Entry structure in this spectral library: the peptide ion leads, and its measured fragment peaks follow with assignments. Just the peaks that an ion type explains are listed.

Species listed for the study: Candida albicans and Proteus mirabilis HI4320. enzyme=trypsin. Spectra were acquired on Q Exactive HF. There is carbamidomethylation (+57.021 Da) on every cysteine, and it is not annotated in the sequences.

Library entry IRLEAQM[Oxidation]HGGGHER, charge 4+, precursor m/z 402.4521
157.109 6 y1-H2O
158.092 17 y1-NH3
175.119 100 y1
253.165 45 b2-NH3
270.192 26 b2
304.161 21 y2
383.277 7 b3
470.271 85 internal RLEA
484.324 16 a4
512.316 29 b4
555.361 7 a5
583.351 10 b5
595.265 7 y6-NH3
612.283 53 y6
683.418 6 a6
711.407 10 b6
How sure: 99%

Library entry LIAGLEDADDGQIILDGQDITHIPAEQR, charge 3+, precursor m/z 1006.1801
143.118 7 internal GL-CO
158.094 2 y1-NH3
171.114 7 internal GL
175.119 9 y1
185.129 2 internal IA
186.088 6 internal GQ
197.129 4 internal IT-H2O
199.181 44 a2
214.155 3 internal QI-CO
215.140 3 internal IT
227.175 25 b2
242.150 20 internal QI
243.134 4 internal LE
298.212 3 b3
299.172 4 internal GQI
300.155 3 internal GLE
301.115 8 internal DGQ
303.179 14 y2
327.241 7 a4
355.235 13 b4
358.164 2 internal LED
371.192 5 internal AGLE
414.200 4 internal DGQI
415.186 4 y3-NH3
416.141 6 internal DDGQ
432.223 2 y3
583.284 5 y5-NH3
600.311 100 y5
713.392 16 y6
850.460 11 y7
951.510 11 y8
1064.586 7 y9
1179.607 4 y10
1364.697 11 y12
1479.709 5 y13
1592.811 8 y14
1705.887 6 y15
How sure: 99%

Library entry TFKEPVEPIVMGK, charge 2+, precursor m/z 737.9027
120.081 10 imm. F
129.102 100 y1-H2O
130.086 8 y1-NH3
147.113 13 y1
186.123 5 y2-H2O
204.134 15 y2
221.128 31 a2
249.123 4 b2
310.212 12 internal PIV
326.171 17 internal EPV
335.174 17 y3
340.187 4 internal EPI
434.241 10 y4
488.247 7 b4-H2O
506.263 24 b4
536.308 4 internal PVEPI
644.381 23 y6
969.551 19 y9
1098.577 5 y10
How sure: 99%

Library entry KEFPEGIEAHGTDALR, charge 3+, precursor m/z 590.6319
120.081 100 imm. F
141.065 7 internal GT-H2O
158.092 12 y1-NH3
159.077 7 internal GT
175.119 27 y1
199.108 17 internal PE-CO
227.103 22 internal PE
240.134 31 b2-H2O
241.118 11 b2-NH3
245.129 10 internal FP
258.144 9 b2
284.124 32 internal PEG
359.241 42 y3
387.202 12 b3-H2O
397.208 8 internal PEGI
405.215 9 b3
575.309 9 y5
597.286 6 internal PEGIEA
632.337 56 y6
769.395 28 y7
840.432 24 y8
969.475 24 y9
1139.572 13 y11
How sure: 99%

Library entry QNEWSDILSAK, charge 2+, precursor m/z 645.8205
129.102 51 y1-H2O
130.087 32 y1-NH3
147.113 47 y1
159.092 100 imm. W
200.140 12 y2-H2O
201.123 18 y2-NH3
218.150 30 y2
225.099 23 b2-H2O
226.082 21 b2-NH3
243.110 13 b2
305.183 52 y3
354.141 14 b3-H2O
355.124 10 b3-NH3
389.147 14 internal WSD
418.267 29 y4
429.238 12 internal SDIL
531.347 10 y5
733.414 34 y7
742.278 25 b6-H2O
How sure: 99%

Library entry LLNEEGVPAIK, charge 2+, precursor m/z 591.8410
129.102 37 y1-H2O
130.086 28 y1-NH3
147.113 37 y1
199.180 54 a2
227.174 14 b2
260.195 21 y2
282.181 15 internal PAI
357.173 8 internal LNE
373.137 7 internal NEE
410.276 7 y4-H2O
428.285 100 y4
584.375 18 y6
713.415 10 y7
842.455 7 y8
956.496 8 y9
How sure: 99%